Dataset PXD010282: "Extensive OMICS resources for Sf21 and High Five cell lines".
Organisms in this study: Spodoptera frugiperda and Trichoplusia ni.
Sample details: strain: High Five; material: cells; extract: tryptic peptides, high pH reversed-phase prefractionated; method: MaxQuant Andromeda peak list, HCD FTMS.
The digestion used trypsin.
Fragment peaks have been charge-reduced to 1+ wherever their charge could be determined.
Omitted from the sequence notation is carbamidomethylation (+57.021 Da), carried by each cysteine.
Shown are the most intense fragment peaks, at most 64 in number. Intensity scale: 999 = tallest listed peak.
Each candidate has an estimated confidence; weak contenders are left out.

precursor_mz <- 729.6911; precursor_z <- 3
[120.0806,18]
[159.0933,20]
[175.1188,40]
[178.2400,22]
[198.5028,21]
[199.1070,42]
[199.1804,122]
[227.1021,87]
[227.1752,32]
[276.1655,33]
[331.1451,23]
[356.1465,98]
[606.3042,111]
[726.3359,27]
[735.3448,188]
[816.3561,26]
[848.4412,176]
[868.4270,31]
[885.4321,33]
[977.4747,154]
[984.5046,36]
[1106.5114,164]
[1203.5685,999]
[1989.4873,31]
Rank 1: ILSEANQEVPEELEQMATR
Estimated confidence: almost certain
Modifications: none; Molecular formula: C91H151N25O35S; Calculated monoisotopic mass: 2186.0525 Da; Mass error: -0.5 ppm; Neutral mass: 2186.051 Da; Order not shown by the fragments: S3-E8, E12-L13, Q15-A17
Peak annotations: y1 at 175.12, internal PE-CO at 199.11, a2 at 199.18, internal PE at 227.10, b2 at 227.18, y2 at 276.17, internal QMA at 331.15, internal PEE at 356.15, y5 at 606.30, internal PEELEQ at 726.34, y6 at 735.34, b8 at 885.43, y8 at 977.47, b9 at 984.50, y9 at 1106.51, y10 at 1203.57